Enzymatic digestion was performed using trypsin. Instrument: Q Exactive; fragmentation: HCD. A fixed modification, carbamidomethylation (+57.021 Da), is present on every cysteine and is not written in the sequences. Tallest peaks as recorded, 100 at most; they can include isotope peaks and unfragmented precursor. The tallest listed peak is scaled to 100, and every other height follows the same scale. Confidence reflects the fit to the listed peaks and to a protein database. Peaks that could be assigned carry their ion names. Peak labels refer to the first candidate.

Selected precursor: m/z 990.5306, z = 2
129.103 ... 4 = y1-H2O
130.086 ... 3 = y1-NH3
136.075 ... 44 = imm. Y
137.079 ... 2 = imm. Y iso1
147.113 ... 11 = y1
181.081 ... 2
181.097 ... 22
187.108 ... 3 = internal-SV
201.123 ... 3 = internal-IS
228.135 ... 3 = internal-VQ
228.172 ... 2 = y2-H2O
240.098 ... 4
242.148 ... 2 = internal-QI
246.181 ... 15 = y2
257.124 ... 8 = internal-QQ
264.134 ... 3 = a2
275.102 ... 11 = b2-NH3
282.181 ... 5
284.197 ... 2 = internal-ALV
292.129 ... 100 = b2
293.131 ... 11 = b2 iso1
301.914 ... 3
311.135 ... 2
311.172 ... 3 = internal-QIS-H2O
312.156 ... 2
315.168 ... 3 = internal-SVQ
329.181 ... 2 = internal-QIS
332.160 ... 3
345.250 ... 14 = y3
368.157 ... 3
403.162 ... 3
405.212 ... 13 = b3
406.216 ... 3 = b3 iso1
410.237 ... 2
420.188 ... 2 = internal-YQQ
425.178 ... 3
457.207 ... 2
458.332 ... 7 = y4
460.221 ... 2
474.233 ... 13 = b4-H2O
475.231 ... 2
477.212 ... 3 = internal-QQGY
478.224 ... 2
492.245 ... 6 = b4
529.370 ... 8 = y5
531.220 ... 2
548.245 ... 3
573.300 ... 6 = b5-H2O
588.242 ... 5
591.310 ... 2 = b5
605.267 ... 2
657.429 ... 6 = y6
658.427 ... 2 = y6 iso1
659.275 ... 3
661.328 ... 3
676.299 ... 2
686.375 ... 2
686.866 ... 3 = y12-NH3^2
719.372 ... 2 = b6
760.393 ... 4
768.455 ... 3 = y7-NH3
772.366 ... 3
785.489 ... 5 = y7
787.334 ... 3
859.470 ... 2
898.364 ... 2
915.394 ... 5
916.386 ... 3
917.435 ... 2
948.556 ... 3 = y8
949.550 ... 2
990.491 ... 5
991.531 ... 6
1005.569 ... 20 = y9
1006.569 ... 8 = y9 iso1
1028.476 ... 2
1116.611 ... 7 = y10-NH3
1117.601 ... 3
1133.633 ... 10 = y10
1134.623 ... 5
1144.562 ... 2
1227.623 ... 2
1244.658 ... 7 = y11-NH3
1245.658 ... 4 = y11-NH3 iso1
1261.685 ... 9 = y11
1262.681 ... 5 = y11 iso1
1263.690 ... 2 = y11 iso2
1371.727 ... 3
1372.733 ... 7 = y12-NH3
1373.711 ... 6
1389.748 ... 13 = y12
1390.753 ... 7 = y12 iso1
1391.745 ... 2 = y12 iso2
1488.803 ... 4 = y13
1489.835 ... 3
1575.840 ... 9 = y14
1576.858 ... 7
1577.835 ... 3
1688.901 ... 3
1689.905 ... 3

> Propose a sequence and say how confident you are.
YQISVQQQGYQQALVVK
ID confidence: 0.99

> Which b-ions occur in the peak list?
b2, b3, b4, b5 and b6.

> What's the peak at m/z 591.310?
mz=591.310; ion=b5; description=the first 5 residues (YQISV), charge 1+

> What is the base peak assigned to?
The m/z 292.129 peak is b2, meaning the first 2 residues (YQ), charge 1+.

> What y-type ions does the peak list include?
y1, y2, y3, y4, y5, y6, y7, y8, y9, y10, y11, y12, y13 and y14.